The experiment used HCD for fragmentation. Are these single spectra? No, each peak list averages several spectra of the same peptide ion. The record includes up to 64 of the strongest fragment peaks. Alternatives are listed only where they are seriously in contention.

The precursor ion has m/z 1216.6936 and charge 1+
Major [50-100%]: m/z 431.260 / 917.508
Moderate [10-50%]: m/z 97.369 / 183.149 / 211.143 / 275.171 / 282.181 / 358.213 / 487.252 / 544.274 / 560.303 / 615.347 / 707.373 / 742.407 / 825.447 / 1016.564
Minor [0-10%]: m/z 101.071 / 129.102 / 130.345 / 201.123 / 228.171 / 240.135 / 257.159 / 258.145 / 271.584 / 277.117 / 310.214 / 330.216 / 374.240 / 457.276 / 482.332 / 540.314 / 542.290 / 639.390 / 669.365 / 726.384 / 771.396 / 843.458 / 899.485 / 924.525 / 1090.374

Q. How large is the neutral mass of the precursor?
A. 1215.686 Da. Working: subtract the proton mass 1.00728 from the m/z, then multiply by 1.

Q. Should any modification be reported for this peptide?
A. Modifications to report: none.

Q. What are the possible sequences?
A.
* VTVPLFEGVQK, probability 99%

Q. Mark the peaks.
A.
* 275.171 = y2
* 374.240 = y3
* 431.260 = y4
* 560.303 = y5
* 707.373 = y6
* 917.508 = y8
* 1016.564 = y9
* 201.123 = b2
* 843.458 = b8
* 129.102 = y1-H2O
* 257.159 = y2-H2O
* 542.290 = y5-H2O
* 639.390 = b6-H2O
* 825.447 = b8-H2O
* 924.525 = b9-H2O
* 183.149 = int. PL-CO
* 211.143 = int. PL
* 277.117 = int. FE
* 310.214 = int. VPL
* 358.213 = int. PLF
* 457.276 = int. VPLF
* 487.252 = int. PLFE
* 544.274 = int. PLFEG
* 101.071 = immonium Q